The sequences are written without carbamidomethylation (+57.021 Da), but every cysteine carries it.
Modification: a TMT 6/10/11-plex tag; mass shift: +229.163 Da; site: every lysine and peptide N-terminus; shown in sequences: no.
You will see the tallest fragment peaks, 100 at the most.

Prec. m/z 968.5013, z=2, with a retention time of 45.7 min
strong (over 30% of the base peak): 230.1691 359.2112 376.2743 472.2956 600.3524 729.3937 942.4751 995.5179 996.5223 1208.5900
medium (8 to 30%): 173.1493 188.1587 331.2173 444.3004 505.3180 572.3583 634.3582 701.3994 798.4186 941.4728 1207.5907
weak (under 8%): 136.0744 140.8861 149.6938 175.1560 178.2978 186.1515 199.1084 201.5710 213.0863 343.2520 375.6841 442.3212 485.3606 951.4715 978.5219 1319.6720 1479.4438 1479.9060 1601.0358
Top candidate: EIQEPDPTYEEK
How sure: near certain
Modifications: only the fixed ones; Formula: C80[13C]8H136N16[15N]2O30; Calculated monoisotopic mass: 1934.9879 Da; Precursor error: +0.1 ppm; Backbone bonds with an ion: 8 of 11; Residues the ladder does not order: P5-D6, P7-Y9
Ion assignments: y1 (376.2743), y2 (505.3180), y3 (634.3582), y6 (995.5179), y8 (1207.5907), b1 (359.2112), b2 (472.2956), b3 (600.3524), b4 (729.3937), b6 (941.4728), a1 (331.2173), a2 (444.3004), a3 (572.3583), a4 (701.3994), internal PT (199.1084), internal PD (213.0863), Imm-Y (136.0744), whole tag (230.1691), b6 13C (942.4751), y6 13C (996.5223)

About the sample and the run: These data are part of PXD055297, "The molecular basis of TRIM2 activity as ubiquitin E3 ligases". The study covers Homo sapiens and Mus musculus. Sample conditions: method: TMT isobaric labelling, high pH reversed-phase fractionation, nanoLC-MS/MS DDA; fraction: fraction 3. enzyme=trypsin. The spectra were recorded with HCD fragmentation.